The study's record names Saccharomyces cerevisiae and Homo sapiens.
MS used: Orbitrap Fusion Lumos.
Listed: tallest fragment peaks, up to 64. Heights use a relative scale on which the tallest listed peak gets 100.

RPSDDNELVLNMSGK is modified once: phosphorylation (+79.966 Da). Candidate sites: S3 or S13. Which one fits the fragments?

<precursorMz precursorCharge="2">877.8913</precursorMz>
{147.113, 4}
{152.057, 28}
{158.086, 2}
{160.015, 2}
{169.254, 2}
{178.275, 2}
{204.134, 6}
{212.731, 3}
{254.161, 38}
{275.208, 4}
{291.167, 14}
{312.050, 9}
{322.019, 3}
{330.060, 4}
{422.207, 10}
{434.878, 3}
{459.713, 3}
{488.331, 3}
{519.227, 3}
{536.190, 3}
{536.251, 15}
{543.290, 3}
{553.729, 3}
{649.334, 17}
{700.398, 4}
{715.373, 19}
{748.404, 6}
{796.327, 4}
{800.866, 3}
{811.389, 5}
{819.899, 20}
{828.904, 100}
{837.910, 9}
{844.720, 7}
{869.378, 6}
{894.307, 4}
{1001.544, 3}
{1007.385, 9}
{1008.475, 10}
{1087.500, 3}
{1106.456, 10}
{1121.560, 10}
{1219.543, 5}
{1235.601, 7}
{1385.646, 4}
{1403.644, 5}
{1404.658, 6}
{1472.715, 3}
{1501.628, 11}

The peptide is RPS(ph)DDNELVLNMSGK, with the modification on S3. Compatible with y3 at 291.167, y5 at 536.251 and y6 at 649.334: S3. Not compatible: S13.

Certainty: 0.99
Labelled peaks:
  147.113 y1
  204.134 y2
  291.167 y3
  422.207 y4
  536.251 y5
  649.334 y6
  748.404 y7
  1501.628 y13
  254.161 b2
  536.190 b4
  894.307 b7
  1007.385 b8
  1106.456 b9
  553.729 b9++
  1219.543 b10
  519.227 y5-NH3
  1403.644 y13-H3PO4
  796.327 b7-H3PO4
  1008.475 b9-H3PO4
  1121.560 b10-H3PO4
  1235.601 b11-H3PO4
  828.904 prec-H3PO4++
  869.378 prec-NH3++
  1404.658 y13-H3PO4 13C